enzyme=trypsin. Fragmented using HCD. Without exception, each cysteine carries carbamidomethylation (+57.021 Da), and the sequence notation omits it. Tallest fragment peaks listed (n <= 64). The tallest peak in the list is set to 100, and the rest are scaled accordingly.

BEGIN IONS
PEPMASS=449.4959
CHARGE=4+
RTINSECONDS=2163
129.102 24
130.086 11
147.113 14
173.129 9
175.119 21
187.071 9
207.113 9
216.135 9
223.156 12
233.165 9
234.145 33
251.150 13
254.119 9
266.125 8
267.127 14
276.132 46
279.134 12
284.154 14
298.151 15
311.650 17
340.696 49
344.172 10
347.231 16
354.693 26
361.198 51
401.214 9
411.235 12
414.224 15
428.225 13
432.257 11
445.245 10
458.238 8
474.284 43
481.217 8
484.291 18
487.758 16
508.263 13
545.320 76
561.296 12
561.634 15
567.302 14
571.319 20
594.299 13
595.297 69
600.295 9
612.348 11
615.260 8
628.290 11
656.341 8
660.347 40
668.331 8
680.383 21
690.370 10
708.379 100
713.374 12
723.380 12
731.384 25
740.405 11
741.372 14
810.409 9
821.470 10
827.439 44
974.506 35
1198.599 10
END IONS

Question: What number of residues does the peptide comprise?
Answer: Peptide length = 15 residues.

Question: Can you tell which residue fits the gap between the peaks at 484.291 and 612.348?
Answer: The gap is 128.057, which matches glutamine (Q), residue mass 128.059.

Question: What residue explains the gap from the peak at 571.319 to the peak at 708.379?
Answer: That is a gap of 137.060, so it matches histidine (H) (residue mass 137.059).

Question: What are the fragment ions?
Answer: y1-H2O 129.102, y1-NH3 130.086, y1 147.113, a2 173.129, y2-H2O 216.135, y2 234.145, y3 347.231, b6^2 354.693, b7^2 411.235, y7^2 414.224, precursor-NH3^4 445.245, SVRD internal 458.238, SQQH internal 481.217, y4 484.291, y8^2 487.758, VRDH internal 508.263, y14^3 561.296, y14^3 13C 561.634, b5 571.319, y5 612.348, b11^2 656.341, a6 680.383, b6-H2O 690.370, b6 708.379, y6-NH3 723.380, y6 740.405, y7-NH3 810.409, b7 821.470, y7 827.439, y8 974.506

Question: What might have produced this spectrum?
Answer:
  LSVRDHIFSQQHISK [0.99]

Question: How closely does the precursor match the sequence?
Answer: Using the theoretical m/z of 449.4957, one obtains an error of +0.5 ppm.